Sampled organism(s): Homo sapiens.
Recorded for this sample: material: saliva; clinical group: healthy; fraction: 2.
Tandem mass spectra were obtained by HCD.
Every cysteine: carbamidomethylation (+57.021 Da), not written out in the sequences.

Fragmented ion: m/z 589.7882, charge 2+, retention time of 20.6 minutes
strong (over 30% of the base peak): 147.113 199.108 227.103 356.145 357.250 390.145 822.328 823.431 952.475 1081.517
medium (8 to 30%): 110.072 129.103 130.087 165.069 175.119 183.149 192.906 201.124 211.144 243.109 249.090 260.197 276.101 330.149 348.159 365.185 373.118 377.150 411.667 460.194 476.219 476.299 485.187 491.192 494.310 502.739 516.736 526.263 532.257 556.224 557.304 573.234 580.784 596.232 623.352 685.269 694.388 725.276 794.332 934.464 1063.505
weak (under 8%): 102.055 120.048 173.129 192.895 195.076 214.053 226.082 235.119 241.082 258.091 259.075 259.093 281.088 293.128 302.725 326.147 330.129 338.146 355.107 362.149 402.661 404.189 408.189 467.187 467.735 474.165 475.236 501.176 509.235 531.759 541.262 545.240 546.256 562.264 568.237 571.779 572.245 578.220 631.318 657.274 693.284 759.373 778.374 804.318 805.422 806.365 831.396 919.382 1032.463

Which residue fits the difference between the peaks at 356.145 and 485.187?
Taking the difference yields 129.042, in agreement with glutamate (E), residue mass 129.043.

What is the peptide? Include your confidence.
* PEEEAEHPIK	0.99

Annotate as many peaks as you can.
ion	m/z
imm(E)	102.055
imm(H)	110.072
y(1)-H2O	129.103
y(1)-NH3	130.087
y(1)	147.113
int. PI-CO	183.149
a(2)	199.108
int. PI	211.144
b(2)	227.103
int. HP	235.119
int. EE-H2O	241.082
int. EE	259.093
y(2)	260.197
int. EEA	330.129
int. AEH	338.146
b(3)	356.145
y(3)	357.250
b(7)-H2O++	402.661
b(7)++	411.667
b(8)++	460.194
int. EAEH	467.187
y(8)-H2O++	467.735
y(4)-H2O	476.299
b(4)	485.187
y(4)	494.310
b(9)++	516.736
y(9)-H2O++	532.257
y(9)++	541.262
b(5)	556.224
parent-H2O++	580.784
y(5)	623.352
a(6)	657.274
b(6)	685.269
y(6)	694.388
a(7)	794.332
b(7)-H2O	804.318
y(7)-H2O	805.422
b(7)	822.328
y(7)	823.431
b(8)	919.382
y(8)-H2O	934.464
y(8)	952.475
b(9)	1032.463
y(9)-H2O	1063.505
y(9)	1081.517

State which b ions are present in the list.
b2, b3, b4, b5, b6, b7, b8 and b9.

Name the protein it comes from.
Protein-glutamine gamma-glutamyltransferase E (TGM3, Q08188), residues 545 to 554.